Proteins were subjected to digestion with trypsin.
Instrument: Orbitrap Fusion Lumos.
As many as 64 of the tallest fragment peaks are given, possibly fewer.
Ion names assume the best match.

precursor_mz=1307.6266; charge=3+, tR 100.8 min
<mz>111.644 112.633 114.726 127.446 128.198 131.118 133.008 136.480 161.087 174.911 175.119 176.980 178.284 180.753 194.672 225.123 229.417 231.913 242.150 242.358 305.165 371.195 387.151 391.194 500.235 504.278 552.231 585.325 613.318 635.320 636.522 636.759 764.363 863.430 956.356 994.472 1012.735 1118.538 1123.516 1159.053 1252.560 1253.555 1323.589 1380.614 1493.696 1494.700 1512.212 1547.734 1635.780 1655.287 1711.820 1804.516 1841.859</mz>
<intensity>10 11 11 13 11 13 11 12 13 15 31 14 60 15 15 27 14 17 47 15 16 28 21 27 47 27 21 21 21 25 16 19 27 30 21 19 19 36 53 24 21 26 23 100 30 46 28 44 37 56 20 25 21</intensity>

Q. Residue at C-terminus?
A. Residue: arginine (R).

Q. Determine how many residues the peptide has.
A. Its length is 35 residues.

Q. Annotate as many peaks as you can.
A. [(1380.614, "y12"), (1123.516, "y9"), (242.150, "b2"), (500.235, "b4"), (1494.700, "y13 13C"), (1635.780, "y15"), (175.119, "y1"), (863.430, "y7"), (1493.696, "y13"), (371.195, "b3"), (504.278, "y4"), (764.363, "y6"), (225.123, "b2-NH3"), (391.194, "y3"), (1253.555, "y10 13C"), (635.320, "y5"), (1323.589, "y11"), (613.318, "b5"), (1252.560, "y10"), (585.325, "a5"), (387.151, "internal QEE"), (994.472, "y8")]

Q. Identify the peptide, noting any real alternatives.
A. {"LQEELSQAESTIDELKEQVDAALGAEEMVEMLTDR": "99%"}

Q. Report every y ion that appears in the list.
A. y1, y3, y4, y5, y6, y7, y8, y9, y10, y11, y12, y13 and y15.

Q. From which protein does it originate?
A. Dynactin subunit 1 (DCTN1, Q14203), residues 412 to 446.